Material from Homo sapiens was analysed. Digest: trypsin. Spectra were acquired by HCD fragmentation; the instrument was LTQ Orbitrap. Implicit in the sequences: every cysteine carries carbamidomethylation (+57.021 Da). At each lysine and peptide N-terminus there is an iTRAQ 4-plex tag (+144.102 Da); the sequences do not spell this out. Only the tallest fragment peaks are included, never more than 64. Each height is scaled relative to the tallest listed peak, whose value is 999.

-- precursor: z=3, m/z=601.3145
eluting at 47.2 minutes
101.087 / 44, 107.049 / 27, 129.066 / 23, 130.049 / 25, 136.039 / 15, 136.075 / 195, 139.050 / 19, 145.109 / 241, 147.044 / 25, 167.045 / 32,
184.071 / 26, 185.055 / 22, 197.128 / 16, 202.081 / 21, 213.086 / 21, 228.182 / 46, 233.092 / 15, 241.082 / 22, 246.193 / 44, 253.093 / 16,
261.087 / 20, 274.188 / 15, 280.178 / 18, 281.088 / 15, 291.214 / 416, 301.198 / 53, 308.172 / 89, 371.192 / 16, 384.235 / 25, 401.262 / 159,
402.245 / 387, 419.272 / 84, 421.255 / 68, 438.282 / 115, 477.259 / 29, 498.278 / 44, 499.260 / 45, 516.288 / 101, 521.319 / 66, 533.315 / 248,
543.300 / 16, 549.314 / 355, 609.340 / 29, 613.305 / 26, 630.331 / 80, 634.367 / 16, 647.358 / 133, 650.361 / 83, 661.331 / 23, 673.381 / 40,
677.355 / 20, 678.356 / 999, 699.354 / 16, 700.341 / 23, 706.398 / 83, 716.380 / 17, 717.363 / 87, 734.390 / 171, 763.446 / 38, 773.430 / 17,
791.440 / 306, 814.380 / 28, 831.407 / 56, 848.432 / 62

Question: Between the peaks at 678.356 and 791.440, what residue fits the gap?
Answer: It works out to 113.084, which fits leucine or isoleucine (L/I) (residue mass 113.084).

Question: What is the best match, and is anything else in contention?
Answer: YLQEIYNSNNQK 99%

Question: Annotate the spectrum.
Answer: b_4+ at 678.356, y_1+ at 291.214, y_2-NH3+ at 402.245, b_3+ at 549.314, b_5+ at 791.440, y_3+ at 533.315, cleaved tag at 145.109, Imm-Y at 136.075, y_5+ at 734.390, y_2-H2O+ at 401.262, y_4+ at 647.358, y_3-NH3+ at 516.288, b_1+ at 308.172, y_5-NH3+ at 717.363, y_2+ at 419.272, a_4+ at 650.361, y_4-NH3+ at 630.331, b_2+ at 421.255, a_3+ at 521.319, y_6+ at 848.432, y_6-NH3+ at 831.407, a_5+ at 763.446, int. NS-H2O at 184.071, b_4-NH3+ at 661.331, int. NS at 202.081, a_1+ at 280.178, y_5-H2O+ at 716.380, b_5-H2O+ at 773.430, int. LQE at 371.192, y_1-NH3+ at 274.188

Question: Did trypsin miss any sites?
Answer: No site was missed.

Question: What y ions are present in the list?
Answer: y1, y2, y3, y4, y5 and y6.

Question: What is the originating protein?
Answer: Fibrinogen gamma chain (FGG, P02679), residues 135 to 146.

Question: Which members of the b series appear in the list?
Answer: b1, b2, b3, b4 and b5.